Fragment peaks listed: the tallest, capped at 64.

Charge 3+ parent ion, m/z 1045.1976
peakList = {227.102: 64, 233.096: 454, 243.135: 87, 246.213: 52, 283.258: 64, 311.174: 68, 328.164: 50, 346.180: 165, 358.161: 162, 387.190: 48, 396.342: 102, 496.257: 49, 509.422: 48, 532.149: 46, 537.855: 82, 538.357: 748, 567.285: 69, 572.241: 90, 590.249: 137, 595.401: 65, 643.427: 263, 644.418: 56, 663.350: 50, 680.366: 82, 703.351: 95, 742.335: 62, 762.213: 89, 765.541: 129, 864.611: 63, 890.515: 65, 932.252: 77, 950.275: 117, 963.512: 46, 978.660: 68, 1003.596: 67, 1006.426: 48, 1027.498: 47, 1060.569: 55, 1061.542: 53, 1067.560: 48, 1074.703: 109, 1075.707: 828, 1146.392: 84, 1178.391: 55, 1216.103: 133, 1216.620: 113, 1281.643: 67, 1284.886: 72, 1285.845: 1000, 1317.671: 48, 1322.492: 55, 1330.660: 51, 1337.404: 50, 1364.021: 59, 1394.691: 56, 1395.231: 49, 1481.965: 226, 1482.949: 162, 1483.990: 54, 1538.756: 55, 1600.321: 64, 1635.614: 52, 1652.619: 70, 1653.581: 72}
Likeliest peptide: TMLEDLGMDDEGDDDPVPLPNVNAAILK(+4)K(+4)
P(correct): 90%
Alternative assignments: none
Modifications: a SILAC label on K28 and a SILAC label on K29
Chemical formula: C133H209[2H]8N33O49S2
Theoretical neutral mass: 3132.5446 Da
Matched intensity: 64%
Cleavages seen: 13 of 28
Source protein: S-phase kinase-associated protein 1 (SKP1, P63208)
Taxon: Homo sapiens
Observed mass: 3132.571 Da
Residues the ladder does not order: T1-M2, E4-D5, L6-D9, D10-D15, P16-V17, P18-L19, N23-A25
Fragment matches: y2 283.258, y3 396.342, y4 509.422, y7 765.541, y8 864.611, y9 978.660, y10 1075.707, y10++ 538.357, y12 1285.845, y12++ 643.427, y14 1481.965, y26++ 1394.691, b2 233.096, b3 346.180, b5 590.249, b9 1006.426, b5-H2O 572.241, internal LE 243.135, internal LK(+4) 246.213, internal PNV 311.174, internal NVN 328.164, internal LED 358.161, internal PNVNAA 567.285

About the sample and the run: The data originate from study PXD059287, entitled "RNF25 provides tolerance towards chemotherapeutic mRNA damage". The sample was sourced from Homo sapiens. Conditions of this sample: strain: HAP1; material: cells; dose: 5 µM; time: 4 hours; extract: diGly (ubiquitin remnant) peptide enrichment. Peptides were generated by digestion with trypsin. Acquisition: HCD on Q Exactive Plus.